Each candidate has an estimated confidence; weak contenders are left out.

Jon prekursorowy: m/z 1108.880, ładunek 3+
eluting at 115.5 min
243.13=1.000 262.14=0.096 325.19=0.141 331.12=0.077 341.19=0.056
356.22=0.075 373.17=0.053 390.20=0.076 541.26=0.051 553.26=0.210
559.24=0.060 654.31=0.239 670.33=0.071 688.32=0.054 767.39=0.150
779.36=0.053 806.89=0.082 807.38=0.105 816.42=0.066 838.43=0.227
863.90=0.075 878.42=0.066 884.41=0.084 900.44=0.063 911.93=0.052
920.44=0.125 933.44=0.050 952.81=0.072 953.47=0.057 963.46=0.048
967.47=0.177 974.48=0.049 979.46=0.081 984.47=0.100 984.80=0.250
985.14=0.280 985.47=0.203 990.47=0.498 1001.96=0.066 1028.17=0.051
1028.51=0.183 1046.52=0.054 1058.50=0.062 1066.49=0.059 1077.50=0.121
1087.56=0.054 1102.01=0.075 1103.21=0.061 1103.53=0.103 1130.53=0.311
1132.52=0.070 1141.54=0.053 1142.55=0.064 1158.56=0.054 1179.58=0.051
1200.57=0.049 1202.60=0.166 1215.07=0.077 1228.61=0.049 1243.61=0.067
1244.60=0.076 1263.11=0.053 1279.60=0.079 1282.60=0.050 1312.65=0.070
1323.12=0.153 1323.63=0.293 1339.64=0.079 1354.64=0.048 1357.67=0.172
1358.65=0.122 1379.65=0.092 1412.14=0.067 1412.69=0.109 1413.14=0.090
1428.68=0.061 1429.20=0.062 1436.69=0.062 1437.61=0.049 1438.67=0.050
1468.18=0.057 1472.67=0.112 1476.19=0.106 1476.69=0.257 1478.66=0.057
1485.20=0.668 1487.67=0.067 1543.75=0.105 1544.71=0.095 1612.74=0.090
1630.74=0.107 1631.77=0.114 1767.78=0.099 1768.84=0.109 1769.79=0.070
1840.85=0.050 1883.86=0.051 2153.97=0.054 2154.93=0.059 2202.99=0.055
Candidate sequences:
  ELIPNLSEFKGTLDHSADNLYEALTYQDK [99%]
Theoretical neutral mass: 3323.6198 Da; Matched intensity: 60%; Backbone bonds with an ion: 23 of 28; Source protein: Oligopeptidase F (BATR1942_03410, A0ABM5LV82); Observed mass: 3323.618 Da; Order not fixed by the main ion series: E1-L2, G11-D14, D28-K29
Marked peaks:
* 243.13 = b2
* 1485.20 = y26++
* 990.47 = y26+++
* 1130.53 = y9
* 1323.63 = y23++ isotope
* 1476.69 = y26-NH3++
* 654.31 = y5
* 838.43 = y7
* 553.26 = y4
* 1028.51 = y27+++ isotope
* 967.47 = y8
* 1357.67 = y11
* 1323.12 = y23++
* 767.39 = y6
* 325.19 = internal-IPN
* 1077.50 = y19++
* 1472.67 = y12
* 1630.74 = y14
* 1476.19 = y26-H2O++
* 807.38 = y14-NH3++
* 1543.75 = y13
* 262.14 = y2
* 1379.65 = y24++
* 1612.74 = y14-H2O
* 884.41 = y15++
* 806.89 = y14-H2O++
* 1279.60 = y22++
* 1339.64 = y11-H2O
* 1215.07 = y21++
* 1244.60 = y10 isotope
* 390.20 = y3
* 356.22 = b3
* 670.33 = y11-H2O++
* 1243.61 = y10
* 1436.69 = y25++
* 1103.21 = precursor-NH3+++
* 2153.97 = y19
* 1141.54 = y20++
* 373.17 = y3-NH3
* 1028.17 = y27+++
* 541.26 = internal-PNLSE
* 1179.58 = b21++

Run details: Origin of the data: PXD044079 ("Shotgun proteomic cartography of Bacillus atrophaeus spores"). The sample analysed here came from Bacillus atrophaeus ATCC 9372. Recorded for this sample: strain: ATCC 9372; material: spores; extract: SDS-PAGE single band, trypsin digest. Digestion of the proteins employed trypsin. Instrument used: Q Exactive HF.